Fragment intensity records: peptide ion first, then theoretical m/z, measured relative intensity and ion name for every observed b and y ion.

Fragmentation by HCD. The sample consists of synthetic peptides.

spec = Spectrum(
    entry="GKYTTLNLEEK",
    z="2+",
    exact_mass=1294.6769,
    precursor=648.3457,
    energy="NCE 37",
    mz=[147.113, 186.124, 276.155, 349.187, 405.198, 450.235, 518.282, 551.282, 575.293, 619.835, 632.325, 664.366, 745.409, 778.409, 846.457, 891.493, 947.504, 1020.536, 1110.568],
    RelativeIntensity=[19, 100, 30, 39, 23, 7, 32, 3, 4, 1, 38, 3, 21, 3, 32, 1, 42, 1, 34],
    assignment=["y1", "b2", "y2", "b3", "y3", "b4", "y4", "b5", "b10++", "y10++", "y5", "b6", "y6", "b7", "y7", "b8", "y8", "b9", "y9"]
)

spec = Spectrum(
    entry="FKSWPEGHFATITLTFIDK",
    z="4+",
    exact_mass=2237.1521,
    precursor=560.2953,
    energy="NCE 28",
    mz=[147.113, 261.650, 262.140, 276.171, 312.174, 363.203, 368.716, 375.224, 419.239, 430.208, 485.233, 501.586, 522.292, 549.282, 558.767, 572.963, 594.285, 623.340, 644.809, 646.335, 659.680, 701.351, 736.424, 751.875, 775.377, 808.417, 837.472, 858.941],
    RelativeIntensity=[13, 5, 26, 17, 17, 2, 6, 29, 5, 6, 4, 4, 48, 9, 4, 3, 13, 100, 61, 4, 1, 29, 38, 32, 2, 6, 36, 1],
    assignment=["y1", "y4++", "y2", "b2", "y5++", "b3", "y6++", "y3", "y7++", "b11+++", "b8++", "b13+++", "y4", "b4", "b9++", "b15+++", "b10++", "y5", "b11++", "b5", "b17+++", "b12++", "y6", "b13++", "b6", "b14++", "y7", "b15++"]
)

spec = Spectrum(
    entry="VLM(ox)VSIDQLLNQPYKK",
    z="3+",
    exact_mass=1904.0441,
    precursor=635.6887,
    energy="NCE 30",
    mz=[147.113, 213.160, 275.208, 360.195, 389.216, 438.271, 459.264, 535.324, 546.296, 566.330, 623.843, 680.385, 723.901, 773.435, 777.425, 846.953, 890.509, 902.465, 903.495, 1003.594, 1128.633, 1131.652, 1246.679, 1359.763, 1446.795],
    RelativeIntensity=[43, 57, 12, 47, 16, 9, 6, 52, 17, 9, 13, 17, 78, 88, 59, 100, 55, 19, 28, 15, 16, 12, 28, 8, 13],
    assignment=["y1", "b2", "y2", "b3", "y6++", "y3", "b4", "y4", "b5", "y9++", "y10++", "y11++", "y12++", "y13++", "y6", "y14++", "y7", "b8", "y15++", "y8", "b10", "y9", "y10", "y11", "y12"]
)

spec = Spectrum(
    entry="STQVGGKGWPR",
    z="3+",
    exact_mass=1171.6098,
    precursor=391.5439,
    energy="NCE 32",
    mz=[136.589, 175.119, 189.087, 272.172, 317.146, 322.187, 350.698, 379.209, 428.743, 458.251, 492.772, 515.273, 543.296, 643.367, 700.389, 757.410, 856.479],
    RelativeIntensity=[1, 14, 14, 44, 2, 11, 11, 62, 30, 19, 2, 100, 2, 6, 11, 62, 12],
    assignment=["y2++", "y1", "b2", "y2", "b3", "y5++", "y6++", "y7++", "y8++", "y3", "y9++", "y4", "y10++", "y5", "y6", "y7", "y8"]
)

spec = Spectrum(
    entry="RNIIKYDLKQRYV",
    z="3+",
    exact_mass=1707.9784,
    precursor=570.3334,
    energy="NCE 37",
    mz=[118.086, 271.151, 347.206, 384.235, 394.742, 403.748, 437.251, 452.256, 497.319, 565.309, 606.840, 625.414, 693.404, 806.488, 903.505, 921.515, 1084.579],
    RelativeIntensity=[19, 18, 15, 62, 29, 35, 21, 26, 100, 93, 14, 60, 68, 70, 72, 62, 40],
    assignment=["y1", "b2", "y5++", "b3", "b6++", "y6++", "y3", "b7++", "b4", "y4", "y9++", "b5", "y5", "y6", "b7", "y7", "y8"]
)

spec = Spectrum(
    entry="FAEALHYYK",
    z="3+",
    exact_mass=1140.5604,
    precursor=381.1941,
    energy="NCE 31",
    mz=[147.113, 219.113, 305.653, 310.176, 348.155, 362.195, 397.713, 419.193, 462.235, 473.239, 497.753, 610.298, 669.336, 723.382, 794.420, 923.462],
    RelativeIntensity=[85, 31, 68, 61, 4, 18, 28, 4, 12, 100, 9, 91, 2, 37, 70, 12],
    assignment=["y1", "b2", "y4++", "y2", "b3", "y5++", "y6++", "b4", "y7++", "y3", "y8++", "y4", "b6", "y5", "y6", "y7"]
)

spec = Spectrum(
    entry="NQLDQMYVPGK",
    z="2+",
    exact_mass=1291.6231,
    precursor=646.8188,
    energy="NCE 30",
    mz=[147.113, 204.134, 243.109, 301.187, 356.193, 400.255, 471.220, 563.319, 694.359, 822.418, 937.445],
    RelativeIntensity=[25, 13, 31, 100, 7, 8, 1, 2, 3, 2, 3],
    assignment=["y1", "y2", "b2", "y3", "b3", "y4", "b4", "y5", "y6", "y7", "y8"]
)

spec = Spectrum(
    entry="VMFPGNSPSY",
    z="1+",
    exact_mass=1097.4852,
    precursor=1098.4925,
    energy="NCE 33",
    mz=[182.081, 231.116, 366.166, 378.185, 453.198, 475.237, 567.241, 624.262, 646.302, 721.315, 733.334, 868.384],
    RelativeIntensity=[2, 21, 65, 5, 29, 7, 2, 2, 1, 100, 3, 18],
    assignment=["y1", "b2", "y3", "b3", "y4", "b4", "y5", "y6", "b6", "y7", "b7", "y8"]
)

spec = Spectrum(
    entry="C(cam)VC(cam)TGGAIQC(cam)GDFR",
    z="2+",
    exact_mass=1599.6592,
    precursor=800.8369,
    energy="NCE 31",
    mz=[175.119, 260.106, 322.187, 420.137, 654.266, 782.325, 895.409, 1080.489, 1181.537, 1341.567],
    RelativeIntensity=[64, 62, 55, 42, 18, 66, 28, 100, 91, 100],
    assignment=["y1", "b2", "y2", "b3", "y5", "y6", "y7", "y10", "y11", "y12"]
)

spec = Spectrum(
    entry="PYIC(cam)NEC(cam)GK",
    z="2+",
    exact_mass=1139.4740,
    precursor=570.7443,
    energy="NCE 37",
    mz=[147.113, 204.134, 261.123, 364.165, 493.208, 607.250, 767.281, 880.365, 1043.428],
    RelativeIntensity=[41, 41, 100, 68, 32, 32, 80, 61, 42],
    assignment=["y1", "y2", "b2", "y3", "y4", "y5", "y6", "y7", "y8"]
)

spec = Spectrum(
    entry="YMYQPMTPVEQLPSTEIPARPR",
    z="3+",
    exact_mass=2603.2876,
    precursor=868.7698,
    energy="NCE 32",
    mz=[175.119, 272.172, 295.111, 298.685, 458.174, 562.315, 586.233, 596.363, 618.857, 682.886, 709.447, 747.407, 796.941, 845.468, 895.992, 961.512, 1010.038, 1074.068, 1123.622, 1155.599, 1221.119],
    RelativeIntensity=[1, 3, 25, 1, 4, 4, 1, 3, 1, 4, 3, 3, 2, 29, 8, 5, 100, 5, 6, 12, 1],
    assignment=["y1", "y2", "b2", "y5++", "b3", "y10++", "b4", "y5", "y11++", "y12++", "y6", "y13++", "y14++", "y15++", "y16++", "y17++", "y18++", "y19++", "y10", "y20++", "y21++"]
)

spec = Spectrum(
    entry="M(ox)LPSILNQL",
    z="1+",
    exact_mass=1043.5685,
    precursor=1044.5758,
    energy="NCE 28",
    mz=[261.127, 374.203, 445.212, 487.287, 558.296, 600.372, 671.380, 784.456, 785.423, 913.481],
    RelativeIntensity=[22, 10, 9, 12, 25, 6, 32, 100, 11, 22],
    assignment=["b2", "y3", "b4", "y4", "b5", "y5", "b6", "y7", "b7", "b8"]
)

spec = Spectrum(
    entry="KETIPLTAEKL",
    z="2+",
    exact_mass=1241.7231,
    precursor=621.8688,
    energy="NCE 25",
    mz=[132.102, 258.145, 260.197, 359.193, 389.239, 460.277, 472.277, 561.324, 569.329, 674.408, 682.413, 771.461, 783.461, 854.498, 884.545, 983.541, 985.593, 1111.636, 1114.635],
    RelativeIntensity=[1, 20, 20, 6, 6, 6, 62, 8, 2, 2, 7, 100, 6, 13, 8, 54, 34, 3, 43],
    assignment=["y1", "b2", "y2", "b3", "y3", "y4", "b4", "y5", "b5", "y6", "b6", "y7", "b7", "b8", "y8", "b9", "y9", "b10", "y10"]
)

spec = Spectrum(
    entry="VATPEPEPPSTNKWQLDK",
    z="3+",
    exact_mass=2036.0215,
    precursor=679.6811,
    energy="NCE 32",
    mz=[147.113, 171.113, 262.140, 272.160, 375.224, 409.232, 466.253, 498.256, 503.282, 516.777, 560.293, 608.820, 657.346, 689.362, 721.867, 724.351, 770.394, 817.457, 834.915, 883.441, 918.457, 931.500, 933.965, 969.484, 1032.547, 1119.579, 1216.632, 1313.685, 1442.727, 1539.780],
    RelativeIntensity=[5, 30, 5, 10, 4, 1, 1, 1, 2, 1, 1, 6, 100, 5, 2, 1, 33, 2, 3, 10, 1, 2, 2, 1, 1, 2, 5, 13, 1, 2],
    assignment=["y1", "b2", "y2", "b3", "y3", "y6++", "y7++", "b5", "y4", "y8++", "y9++", "y10++", "y11++", "y5", "y12++", "b7", "y13++", "y6", "y14++", "y15++", "b9", "y7", "y16++", "y17++", "y8", "y9", "y10", "y11", "y12", "y13"]
)